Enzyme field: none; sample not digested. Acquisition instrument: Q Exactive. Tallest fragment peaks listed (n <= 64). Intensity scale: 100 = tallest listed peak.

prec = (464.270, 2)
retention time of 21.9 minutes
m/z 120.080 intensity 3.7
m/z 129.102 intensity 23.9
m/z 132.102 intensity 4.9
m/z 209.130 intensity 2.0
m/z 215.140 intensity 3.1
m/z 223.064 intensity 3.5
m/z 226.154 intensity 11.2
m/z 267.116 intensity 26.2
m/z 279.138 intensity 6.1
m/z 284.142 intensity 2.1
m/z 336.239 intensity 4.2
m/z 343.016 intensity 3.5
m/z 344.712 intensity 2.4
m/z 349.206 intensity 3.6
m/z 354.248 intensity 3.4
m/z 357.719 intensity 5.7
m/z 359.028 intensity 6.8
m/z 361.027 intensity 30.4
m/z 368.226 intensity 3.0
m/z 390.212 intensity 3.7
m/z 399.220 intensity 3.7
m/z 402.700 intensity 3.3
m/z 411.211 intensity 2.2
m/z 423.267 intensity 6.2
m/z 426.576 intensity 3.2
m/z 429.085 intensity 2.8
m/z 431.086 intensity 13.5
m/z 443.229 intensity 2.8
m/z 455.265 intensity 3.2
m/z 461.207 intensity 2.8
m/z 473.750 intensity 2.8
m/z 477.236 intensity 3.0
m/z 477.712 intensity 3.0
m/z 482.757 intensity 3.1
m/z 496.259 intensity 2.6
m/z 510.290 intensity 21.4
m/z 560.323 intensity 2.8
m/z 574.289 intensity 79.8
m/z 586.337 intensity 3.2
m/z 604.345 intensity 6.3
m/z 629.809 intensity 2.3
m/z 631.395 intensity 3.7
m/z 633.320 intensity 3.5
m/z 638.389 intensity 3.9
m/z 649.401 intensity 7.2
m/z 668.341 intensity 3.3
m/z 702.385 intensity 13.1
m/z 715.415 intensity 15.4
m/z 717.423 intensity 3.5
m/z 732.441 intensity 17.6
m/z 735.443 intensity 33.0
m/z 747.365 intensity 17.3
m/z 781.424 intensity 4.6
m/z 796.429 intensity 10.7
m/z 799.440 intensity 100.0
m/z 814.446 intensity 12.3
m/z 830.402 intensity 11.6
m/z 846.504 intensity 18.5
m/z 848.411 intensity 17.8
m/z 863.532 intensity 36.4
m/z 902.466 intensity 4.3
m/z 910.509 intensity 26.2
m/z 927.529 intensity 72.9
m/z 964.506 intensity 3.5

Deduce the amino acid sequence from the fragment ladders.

The uncharged mass of the precursor at m/z 464.270 (2+) is 926.525 Da.

y-ion ladder, read starting at the C-terminus, from H2O plus a proton (19.018):
y1 132.102: +113.084 = L/I
y2 279.138: +147.036 = M(+15.99)
y4 477.236: +198.098 = possibly P + T
y5 574.289: +97.053 = P
y6 702.385: +128.096 = K
y7 799.440: +97.055 = P
Subtract the last y ion from the whole peptide (MH+): 128.09 = K

The b-ion series, read from the N-terminus, with a start of 1.007 (one proton):
b2 226.154: +225.147 = possibly K + P
b3 354.248: +128.094 = K
b? 649.401: +295.153 = residues left unassigned
b? 796.429: +147.028 = M(+15.99)
MH+ less water exceeds the last b ion by 113.09, corresponding to L/I

These steps get as far as KPKP[gap 198.098]M[Oxidation]L, leaving the gaps open. L is written for L/I.

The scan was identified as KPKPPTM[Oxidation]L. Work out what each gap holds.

198.098 Da is PT, whose residues add up to 198.100.
Peptide mass: 926.526 Da (calculated).

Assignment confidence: secure
What each peak is: 132.102: y1, 209.130: b2-NH3, 215.140: y2-CH4SO, 226.154: b2, 279.138: y2, 336.239: b3-H2O, 354.248: b3, 390.212: b7-NH3^2+, 455.265: parent-H2O^2+, 477.236: y4, 510.290: y5-CH4SO, 574.289: y5, 631.395: b6-H2O, 638.389: y6-CH4SO, 649.401: b6, 668.341: int PKPPTM[Oxidation], 702.385: y6, 732.441: b7-CH4SO, 735.443: y7-CH4SO, 781.424: y7-H2O, 796.429: b7, 799.440: y7, 927.529: parent